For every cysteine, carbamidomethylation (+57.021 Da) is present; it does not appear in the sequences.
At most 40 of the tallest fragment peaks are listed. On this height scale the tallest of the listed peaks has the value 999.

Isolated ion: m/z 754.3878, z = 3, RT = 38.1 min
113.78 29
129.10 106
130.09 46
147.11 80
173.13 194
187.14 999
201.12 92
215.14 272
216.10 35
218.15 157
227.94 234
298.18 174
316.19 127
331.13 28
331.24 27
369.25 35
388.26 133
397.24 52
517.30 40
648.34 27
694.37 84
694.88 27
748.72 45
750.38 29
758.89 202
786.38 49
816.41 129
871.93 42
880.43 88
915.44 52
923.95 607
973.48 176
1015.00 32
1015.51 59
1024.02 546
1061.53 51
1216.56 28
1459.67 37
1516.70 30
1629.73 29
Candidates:
#1 TITVSQDEGIRPNTTMEGLAK (0.99)
Mods: none | Chemical formula: C94H161N27O35S | Calculated monoisotopic mass: 2260.1369 Da | Explained intensity: 87% | Cleavages seen: 14 of 20 | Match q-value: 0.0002 | Neutral mass: 2260.142 Da | Order taken from the database: T1-I2, G9-R11, P12-T15
Interpreted peaks: y1 = 147.11 | y2 = 218.15 | y3 = 331.24 | y4 = 388.26 | y5 = 517.30 | y6 = 648.34 | y10 = 1061.53 | y13(2+) = 694.37 | y14(2+) = 758.89 | y15(2+) = 816.41 | y16(2+) = 880.43 | y17(2+) = 923.95 | y18(2+) = 973.48 | y19(2+) = 1024.02 | b2 = 215.14 | b3 = 316.19 | y1-H2O = 129.10 | y1-NH3 = 130.09 | y2-NH3 = 201.12 | y14-NH3(2+) = 750.38 | y16-NH3(2+) = 871.93 | y17-NH3(2+) = 915.44 | y19-H2O(2+) = 1015.00 | y19-NH3(2+) = 1015.51 | b3-H2O = 298.18 | b4-H2O = 397.24 | a2 = 187.14 | parent-NH3(3+) = 748.72 | int. SQ = 216.10 | int. SQD = 331.13

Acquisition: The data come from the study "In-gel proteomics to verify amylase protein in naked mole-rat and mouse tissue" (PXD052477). Species listed for the study: Mus musculus and Heterocephalus glaber. Experimental condition: extract: in-gel tryptic digest. Peptides were produced with trypsin as the protease. The mass spectrometer used was Orbitrap Exploris 480, with HCD as the fragmentation method.